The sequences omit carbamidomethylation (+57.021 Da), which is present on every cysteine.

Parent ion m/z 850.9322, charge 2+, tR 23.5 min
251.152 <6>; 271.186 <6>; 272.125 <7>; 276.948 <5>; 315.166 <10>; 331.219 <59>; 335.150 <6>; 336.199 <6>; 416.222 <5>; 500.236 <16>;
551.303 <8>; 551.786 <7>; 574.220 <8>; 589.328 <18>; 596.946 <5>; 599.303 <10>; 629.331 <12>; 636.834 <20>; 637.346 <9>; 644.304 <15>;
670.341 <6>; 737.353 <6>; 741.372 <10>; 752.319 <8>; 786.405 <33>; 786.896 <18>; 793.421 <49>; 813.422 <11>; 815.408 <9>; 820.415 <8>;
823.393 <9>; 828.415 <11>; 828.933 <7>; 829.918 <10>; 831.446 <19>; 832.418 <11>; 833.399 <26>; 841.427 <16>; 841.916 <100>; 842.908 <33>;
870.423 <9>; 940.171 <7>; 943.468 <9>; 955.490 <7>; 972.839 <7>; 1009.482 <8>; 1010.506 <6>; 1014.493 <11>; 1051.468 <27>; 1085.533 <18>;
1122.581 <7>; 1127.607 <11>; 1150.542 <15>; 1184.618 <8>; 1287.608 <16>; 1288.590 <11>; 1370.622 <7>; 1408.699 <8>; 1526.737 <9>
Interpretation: DIAEAVAAEGQSIDRR - very strong
Modified residues: none | Precursor mass error: +0.5 ppm | Share of listed intensity explained: 48% | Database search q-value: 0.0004 | Species: Myxococcus xanthus | Peptide ends: one end was not made by the enzyme | Residues whose order the peaks leave open: I2-E4, G10-D14
Ion assignments: 841.92 parent-H2O++, 331.22 y2, 793.42 y15++, 636.83 y12++, 831.45 y7, 1085.53 y10-NH3, 500.24 b5, 629.33 y5-NH3, 813.42 y7-H2O, 1014.49 y9-NH3, 741.37 b8, 599.30 b6, 1526.74 b15, 943.47 y8-NH3, 870.42 b9, 1184.62 y11-NH3, 551.79 y10++, 272.13 internal AEA, 1370.62 b14, 670.34 b7

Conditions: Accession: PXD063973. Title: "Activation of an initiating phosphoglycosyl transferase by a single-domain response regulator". Taxonomy: Myxococcus xanthus DK 1622. Recorded for this sample: strain: DK1622 background; material: cells. The sample was digested using trypsin. Acquired on Orbitrap Exploris 480 with HCD.